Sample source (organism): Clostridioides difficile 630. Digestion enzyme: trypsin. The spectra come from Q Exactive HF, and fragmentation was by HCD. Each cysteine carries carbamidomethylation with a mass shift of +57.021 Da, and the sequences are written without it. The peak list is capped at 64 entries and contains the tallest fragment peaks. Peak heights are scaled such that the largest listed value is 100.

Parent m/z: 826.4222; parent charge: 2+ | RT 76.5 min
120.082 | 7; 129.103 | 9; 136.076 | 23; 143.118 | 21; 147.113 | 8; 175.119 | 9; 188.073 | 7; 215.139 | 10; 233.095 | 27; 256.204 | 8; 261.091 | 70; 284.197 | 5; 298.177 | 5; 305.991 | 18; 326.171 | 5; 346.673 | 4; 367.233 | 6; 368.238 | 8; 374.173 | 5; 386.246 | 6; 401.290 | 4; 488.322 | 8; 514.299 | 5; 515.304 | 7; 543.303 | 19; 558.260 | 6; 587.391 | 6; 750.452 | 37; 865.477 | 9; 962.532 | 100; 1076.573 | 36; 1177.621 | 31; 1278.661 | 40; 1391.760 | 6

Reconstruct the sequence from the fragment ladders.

The precursor ion at m/z 826.4222 carries charge 2+, so its neutral mass is 1650.830 Da.

y ladder as read from the C-terminus, with water plus a proton (19.018) as the base:
y1 175.119: +156.101 = R
y3 401.290: +226.171 = a gap consistent with L/I + L/I
y4 488.322: +87.032 = S
y5 587.391: +99.069 = V
y6 750.452: +163.061 = Y
y7 865.477: +115.025 = D
y8 962.532: +97.055 = P
y9 1076.573: +114.041 = N
y10 1177.621: +101.048 = T
y11 1278.661: +101.040 = T
y12 1391.760: +113.099 = L/I
How far from the last y ion to MH+? 260.08 = perhaps E + M (order unknown)

b series, read from the N-terminus, beginning at a proton (1.007):
b2 261.091: +260.084 = perhaps E + M (order unknown)
b3 374.173: +113.082 = L/I

What the steps support is (260.084 Da)LTTNPDYVS(226.171 Da)R; they leave the rest open. Each L may be isoleucine.

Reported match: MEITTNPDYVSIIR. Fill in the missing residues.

260.084: ME, 260.083 by calculation
226.171: II, 226.168 by calculation
The whole peptide comes to 1650.829 Da, against 1650.830 measured.

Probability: 99%
Annotated peaks: 962.532 -> y8, 261.091 -> b2, 1278.661 -> y11, 750.452 -> y6, 1076.573 -> y9, 1177.621 -> y10, 233.095 -> a2, 136.076 -> immonium Y, 215.139 -> internal IT, 865.477 -> y7, 175.119 -> y1, 488.322 -> y4, 587.391 -> y5, 558.260 -> b5-H2O, 1391.760 -> y12, 374.173 -> b3, 401.290 -> y3